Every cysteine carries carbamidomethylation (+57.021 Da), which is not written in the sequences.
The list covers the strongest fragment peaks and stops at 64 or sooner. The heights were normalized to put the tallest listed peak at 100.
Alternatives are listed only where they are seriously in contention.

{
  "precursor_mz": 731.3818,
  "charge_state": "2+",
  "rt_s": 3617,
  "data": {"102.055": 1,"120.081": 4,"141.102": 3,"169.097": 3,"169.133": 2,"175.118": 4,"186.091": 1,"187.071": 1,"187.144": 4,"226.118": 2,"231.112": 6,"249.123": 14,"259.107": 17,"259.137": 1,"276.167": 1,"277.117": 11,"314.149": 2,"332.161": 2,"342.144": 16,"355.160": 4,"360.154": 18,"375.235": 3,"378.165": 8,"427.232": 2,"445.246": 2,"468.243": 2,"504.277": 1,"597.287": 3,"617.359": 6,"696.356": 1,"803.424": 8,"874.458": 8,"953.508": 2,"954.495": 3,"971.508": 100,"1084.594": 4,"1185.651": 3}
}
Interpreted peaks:
- 102.06: a1
- 120.08: imm F
- 141.10: internal-PA-CO
- 169.10: internal-PA
- 175.12: y1
- 187.07: internal-GE
- 226.12: internal-PAG
- 249.12: a2
- 259.11: b2-H2O
- 259.14: y2-NH3
- 276.17: y2
- 277.12: b2
- 355.16: internal-PAGE
- 360.15: b3-H2O
- 375.24: y3
- 378.17: b3
- 468.24: internal-PAGEL
- 504.28: y4
- 597.29: internal-PAGELE
- 617.36: y5
- 803.42: y7
- 874.46: y8
- 953.51: y9-H2O
- 954.50: y9-NH3
- 971.51: y9
- 1084.59: y10
- 1185.65: y11
Best match: EFTIPAGELEVTR (confidence 99%)
Mods: none
Formula: C65H104N16O22
Calculated mass: 1460.7511 Da
Bonds covered: 10 of 12
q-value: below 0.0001
Order not fixed by the main ion series: E1-F2, G7-E8

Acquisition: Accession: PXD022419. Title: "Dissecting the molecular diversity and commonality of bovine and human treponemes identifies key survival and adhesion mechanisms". Conditions of this sample: material: cell pellet. The protease here was trypsin. The mass spectrometer was Q Exactive.